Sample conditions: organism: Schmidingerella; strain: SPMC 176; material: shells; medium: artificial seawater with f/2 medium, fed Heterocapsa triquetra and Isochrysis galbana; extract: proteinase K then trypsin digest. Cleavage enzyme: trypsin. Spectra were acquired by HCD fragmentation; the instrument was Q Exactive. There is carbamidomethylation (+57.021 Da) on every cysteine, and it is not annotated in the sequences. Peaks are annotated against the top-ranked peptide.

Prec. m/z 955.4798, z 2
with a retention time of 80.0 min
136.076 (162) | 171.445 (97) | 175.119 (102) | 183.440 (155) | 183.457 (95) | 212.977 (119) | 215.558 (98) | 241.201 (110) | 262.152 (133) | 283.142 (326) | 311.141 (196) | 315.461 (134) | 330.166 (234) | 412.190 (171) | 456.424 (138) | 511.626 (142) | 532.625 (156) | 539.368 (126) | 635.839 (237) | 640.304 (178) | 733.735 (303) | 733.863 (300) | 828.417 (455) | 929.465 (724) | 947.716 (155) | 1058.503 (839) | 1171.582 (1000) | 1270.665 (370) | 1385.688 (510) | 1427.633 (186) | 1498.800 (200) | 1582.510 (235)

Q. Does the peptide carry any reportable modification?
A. No modifications to list.

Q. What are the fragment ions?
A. 1171.582 y10, 1058.503 y9, 929.465 y8, 1385.688 y12, 828.417 y7, 1270.665 y11, 283.142 a2, 635.839 y11(2+), 330.166 int(TLD), 311.141 b2, 640.304 b5, 412.190 b3, 136.076 imm Y, 262.152 y2, 175.119 y1

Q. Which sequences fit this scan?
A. YFTLDVLETGCHVLSR
Match confidence: secure

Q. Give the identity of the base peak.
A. The identity of the m/z 1171.582 peak is y10: the last 10 residues (LETGCHVLSR), charge 1+.